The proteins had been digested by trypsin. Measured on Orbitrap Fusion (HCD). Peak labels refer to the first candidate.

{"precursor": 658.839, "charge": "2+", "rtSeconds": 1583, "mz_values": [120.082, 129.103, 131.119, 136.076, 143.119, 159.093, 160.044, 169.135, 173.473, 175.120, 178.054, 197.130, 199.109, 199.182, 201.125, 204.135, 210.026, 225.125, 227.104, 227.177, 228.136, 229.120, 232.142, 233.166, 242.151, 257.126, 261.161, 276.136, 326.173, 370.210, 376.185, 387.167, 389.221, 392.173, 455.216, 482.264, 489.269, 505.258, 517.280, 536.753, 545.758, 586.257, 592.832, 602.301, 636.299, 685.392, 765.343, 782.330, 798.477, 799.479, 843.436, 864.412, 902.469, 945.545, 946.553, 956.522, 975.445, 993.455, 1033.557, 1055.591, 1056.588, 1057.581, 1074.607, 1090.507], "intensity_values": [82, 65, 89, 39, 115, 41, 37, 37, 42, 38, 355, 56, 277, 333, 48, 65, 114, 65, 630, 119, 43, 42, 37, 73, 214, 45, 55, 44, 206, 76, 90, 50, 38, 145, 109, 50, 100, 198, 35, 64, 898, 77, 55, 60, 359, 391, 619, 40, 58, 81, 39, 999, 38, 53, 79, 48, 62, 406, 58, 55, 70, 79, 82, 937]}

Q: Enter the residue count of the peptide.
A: 11 amino acid residues.

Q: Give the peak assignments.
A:
175.120  y1
199.109  internal-PE-CO
199.182  a2
201.125  internal-EV-CO
227.104  internal-PE
227.177  b2
229.120  internal-EV
232.142  y2
326.173  internal-PEV
392.173  y3
455.216  internal-PEVE
505.258  y4
536.753  y9-H2O++
545.758  y9++
586.257  internal-PEVEM
602.301  y10++
636.299  y5
765.343  y6
864.412  y7
975.445  y8-H2O
993.455  y8
1090.507  y9

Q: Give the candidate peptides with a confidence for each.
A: ILPEVEMIC(cam)GR, confident

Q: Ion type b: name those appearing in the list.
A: b2.

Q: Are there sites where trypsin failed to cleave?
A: No site was missed.

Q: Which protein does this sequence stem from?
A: Putative ABC-type transport system (ATPase component) (KsCSTR_20420, Q1Q2T1, Kuenenia stuttgartiensis), residues 190 to 200.